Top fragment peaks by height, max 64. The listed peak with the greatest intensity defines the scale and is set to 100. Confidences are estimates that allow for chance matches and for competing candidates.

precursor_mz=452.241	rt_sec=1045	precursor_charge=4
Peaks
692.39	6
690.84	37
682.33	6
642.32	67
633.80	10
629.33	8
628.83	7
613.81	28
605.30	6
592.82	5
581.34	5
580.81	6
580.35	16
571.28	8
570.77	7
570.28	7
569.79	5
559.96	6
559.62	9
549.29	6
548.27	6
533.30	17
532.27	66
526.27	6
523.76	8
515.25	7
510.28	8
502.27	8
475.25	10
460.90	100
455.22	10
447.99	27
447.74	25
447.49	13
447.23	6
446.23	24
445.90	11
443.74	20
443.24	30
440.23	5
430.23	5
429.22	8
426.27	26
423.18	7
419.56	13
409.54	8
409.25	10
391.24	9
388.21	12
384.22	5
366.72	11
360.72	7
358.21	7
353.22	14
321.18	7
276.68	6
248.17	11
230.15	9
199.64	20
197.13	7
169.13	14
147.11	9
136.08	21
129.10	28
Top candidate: TKPVPGYNNDTGKISSK - 99%
Matched intensity: 60%; Cleavages seen: 9 of 16; Measured neutral mass: 1804.935 Da; Residues the ladder does not order: T1-K2, P3-V4, N9-D10, T11-I14
Explained peaks: 147.11 (y(1)); 321.18 (y(3)); 360.72 (y(7)++); 475.25 (y(9)++); 532.27 (y(10)++); 613.81 (y(11)++); 409.54 (y(11)+++); 642.32 (y(12)++); 690.84 (y(13)++); 460.90 (y(13)+++); 526.27 (y(15)+++); 230.15 (b(2)); 426.27 (b(4)); 580.35 (b(6)); 129.10 (y(1)-H2O); 523.76 (y(10)-NH3++); 605.30 (y(11)-NH3++); 633.80 (y(12)-NH3++); 682.33 (y(13)-NH3++); 409.25 (b(4)-NH3); 447.74 (parent-H2O++++); 447.99 (parent-NH3++++); 169.13 (int. PV-CO); 197.13 (int. PV); 136.08 (imm. Y)

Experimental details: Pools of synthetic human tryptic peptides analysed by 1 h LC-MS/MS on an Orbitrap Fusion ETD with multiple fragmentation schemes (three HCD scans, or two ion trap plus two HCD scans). Experimental condition: run type: standard. The spectra were recorded with HCD fragmentation. These are synthetic peptides, not a digest.